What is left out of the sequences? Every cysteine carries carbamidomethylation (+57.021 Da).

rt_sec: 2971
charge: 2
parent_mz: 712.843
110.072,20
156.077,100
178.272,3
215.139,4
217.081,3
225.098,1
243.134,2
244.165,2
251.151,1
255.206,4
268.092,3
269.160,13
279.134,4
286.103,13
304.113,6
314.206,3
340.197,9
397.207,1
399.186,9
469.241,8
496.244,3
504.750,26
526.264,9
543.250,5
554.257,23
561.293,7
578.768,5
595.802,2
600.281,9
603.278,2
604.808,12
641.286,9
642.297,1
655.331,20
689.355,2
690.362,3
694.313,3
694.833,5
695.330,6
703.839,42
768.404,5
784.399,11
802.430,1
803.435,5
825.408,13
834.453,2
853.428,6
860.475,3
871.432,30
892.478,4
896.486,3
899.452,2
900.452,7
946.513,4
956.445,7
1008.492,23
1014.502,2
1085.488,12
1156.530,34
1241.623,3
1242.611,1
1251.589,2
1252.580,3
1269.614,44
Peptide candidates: {"DTSLHSALMEAIH": 0.99}
Elemental formula: C60H97N17O21S
Calculated monoisotopic mass: 1423.6766 Da
Protein: Protein cordon-bleu (COBL, O75128)
Location: 1106-1118
Taxon: Homo sapiens
Stretches of unproven order: A7-L8
Assignments:
y1	156.077
y2	269.160
y3	340.197
y4	469.241
y5	600.281
y7	784.399
y8	871.432
y9	1008.492
y9²⁺	504.750
y10²⁺	561.293
y11²⁺	604.808
y12²⁺	655.331
b2	217.081
b3	304.113
b5	554.257
b6	641.286
b8	825.408
b9	956.445
b10	1085.488
b10²⁺	543.250
b11	1156.530
b11²⁺	578.768
b12	1269.614
y2-H2O	251.151
y8-H2O	853.428
y11-H2O²⁺	595.802
b3-H2O	286.103
b4-H2O	399.186
b7-H2O	694.313
a5	526.264
a12	1241.623
precursor-H2O²⁺	703.839
internal-HS	225.098
Imm-H	110.072

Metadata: The sample was obtained from Homo sapiens. Fragmentation type: HCD.